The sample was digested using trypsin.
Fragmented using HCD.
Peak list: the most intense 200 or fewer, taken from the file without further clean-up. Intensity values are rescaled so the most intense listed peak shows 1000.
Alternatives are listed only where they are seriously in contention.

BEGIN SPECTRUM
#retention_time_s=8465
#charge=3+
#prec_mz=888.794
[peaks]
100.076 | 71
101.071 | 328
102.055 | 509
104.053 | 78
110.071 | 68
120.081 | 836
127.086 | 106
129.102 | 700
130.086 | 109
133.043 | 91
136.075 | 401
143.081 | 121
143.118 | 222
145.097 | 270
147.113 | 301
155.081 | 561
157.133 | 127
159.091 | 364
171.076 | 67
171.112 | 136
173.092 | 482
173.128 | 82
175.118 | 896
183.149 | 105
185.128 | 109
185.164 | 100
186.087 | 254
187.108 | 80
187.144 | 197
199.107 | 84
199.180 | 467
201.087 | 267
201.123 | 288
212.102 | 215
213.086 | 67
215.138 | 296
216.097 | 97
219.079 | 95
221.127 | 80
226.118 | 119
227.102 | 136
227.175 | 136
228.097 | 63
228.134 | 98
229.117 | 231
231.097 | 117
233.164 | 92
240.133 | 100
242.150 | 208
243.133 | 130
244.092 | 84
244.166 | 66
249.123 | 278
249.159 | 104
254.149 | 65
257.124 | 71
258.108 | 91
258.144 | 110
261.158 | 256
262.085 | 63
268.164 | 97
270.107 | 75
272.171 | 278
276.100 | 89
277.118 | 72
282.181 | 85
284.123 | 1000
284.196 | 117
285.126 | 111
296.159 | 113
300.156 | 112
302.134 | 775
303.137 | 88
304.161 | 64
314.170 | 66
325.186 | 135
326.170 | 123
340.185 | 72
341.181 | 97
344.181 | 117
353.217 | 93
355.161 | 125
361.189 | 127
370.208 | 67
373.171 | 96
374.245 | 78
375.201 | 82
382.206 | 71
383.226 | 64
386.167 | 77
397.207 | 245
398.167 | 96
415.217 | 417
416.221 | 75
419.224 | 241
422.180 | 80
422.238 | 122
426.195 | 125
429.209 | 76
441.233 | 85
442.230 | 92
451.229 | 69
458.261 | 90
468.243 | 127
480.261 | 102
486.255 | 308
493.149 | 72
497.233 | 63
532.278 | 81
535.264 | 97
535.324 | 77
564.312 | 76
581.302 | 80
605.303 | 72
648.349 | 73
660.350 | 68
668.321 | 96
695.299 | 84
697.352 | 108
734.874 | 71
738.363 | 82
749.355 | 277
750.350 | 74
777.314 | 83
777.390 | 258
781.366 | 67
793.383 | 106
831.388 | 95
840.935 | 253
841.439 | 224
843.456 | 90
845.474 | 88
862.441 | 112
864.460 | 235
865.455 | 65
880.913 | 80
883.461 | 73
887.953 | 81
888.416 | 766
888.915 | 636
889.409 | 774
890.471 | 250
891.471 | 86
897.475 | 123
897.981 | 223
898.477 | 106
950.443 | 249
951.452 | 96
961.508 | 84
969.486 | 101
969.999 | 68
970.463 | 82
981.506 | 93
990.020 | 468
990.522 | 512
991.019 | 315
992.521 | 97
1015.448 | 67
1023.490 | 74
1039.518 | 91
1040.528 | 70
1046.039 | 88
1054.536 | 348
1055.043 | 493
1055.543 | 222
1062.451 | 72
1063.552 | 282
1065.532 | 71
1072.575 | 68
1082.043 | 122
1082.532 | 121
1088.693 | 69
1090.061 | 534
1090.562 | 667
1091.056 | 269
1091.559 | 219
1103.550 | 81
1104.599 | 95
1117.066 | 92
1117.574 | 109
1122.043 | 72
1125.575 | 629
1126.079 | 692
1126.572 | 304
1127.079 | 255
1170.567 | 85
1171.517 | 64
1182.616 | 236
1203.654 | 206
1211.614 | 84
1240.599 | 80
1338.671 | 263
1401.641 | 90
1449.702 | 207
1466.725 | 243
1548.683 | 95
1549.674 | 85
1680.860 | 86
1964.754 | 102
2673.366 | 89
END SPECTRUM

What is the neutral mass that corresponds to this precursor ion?
That works out to 2663.360 Da: (m/z − 1.00728) × 3.

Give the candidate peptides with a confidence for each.
* ATELAAEGQLTLQQFAQSTEMLKR | near certain

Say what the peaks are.
101.071 = Q immonium; 102.055 = E immonium; 104.053 = M immonium; 120.081 = F immonium; 143.081 = internal AA; 145.097 = a_2; 155.081 = b_2-H2O; 157.133 = internal LA-CO; 173.092 = b_2; 175.118 = y_1; 185.128 = internal LA; 186.087 = internal GQ; 187.144 = internal LT-CO; 201.087 = internal AE; 213.086 = internal TE-H2O; 215.138 = internal LT; 216.097 = internal QS; 231.097 = internal TE; 242.150 = internal QL; 243.133 = internal EL; 257.124 = internal QQ; 258.108 = internal AEG; 284.123 = b_3-H2O; 285.126 = b_3-H2O M+1; 296.159 = internal ELA-H2O; 302.134 = b_3; 303.137 = b_3 M+1; 314.170 = internal ELA; 326.170 = internal TEL-H2O; 344.181 = internal TEL; 370.208 = internal LQQ; 386.167 = internal AEGQ; 397.207 = b_4-H2O; 415.217 = b_4; 416.221 = b_4 M+1; 458.261 = a_5; 468.243 = b_5-H2O; 486.255 = b_5; 532.278 = y_9++; 668.321 = b_7-H2O; 840.935 = y_14++; 841.439 = y_14++ M+1; 864.460 = y_7; 897.475 = y_15++; 897.981 = y_15++ M+1; 898.477 = y_15++ M+2; 961.508 = y_16++; 981.506 = y_17-NH3++; 990.020 = y_17++; 990.522 = y_17++ M+1; 991.019 = y_17++ M+2; 992.521 = y_8; 1046.039 = y_18-NH3++; 1054.536 = y_18++; 1055.043 = y_18++ M+1; 1055.543 = y_18++ M+2; 1063.552 = y_9; 1090.061 = y_19++; 1090.562 = y_19++ M+1; 1091.056 = y_19++ M+2; 1091.559 = y_19++ M+3; 1117.066 = y_20-NH3++; 1117.574 = y_20-NH3++ M+1; 1125.575 = y_20++; 1126.079 = y_20++ M+1; 1126.572 = y_20++ M+2; 1127.079 = y_20++ M+3; 1338.671 = y_11; 1449.702 = y_12-NH3; 1466.725 = y_12; 1680.860 = y_14

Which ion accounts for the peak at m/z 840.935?
m/z 840.935: y_14++, the last 14 residues (TLQQFAQSTEMLKR), charge 2+.

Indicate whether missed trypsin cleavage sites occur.
1, namely after K23.

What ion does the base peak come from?
m/z 284.123 represents b_3-H2O, namely the first 3 residues (ATE), charge 1+ after loss of water.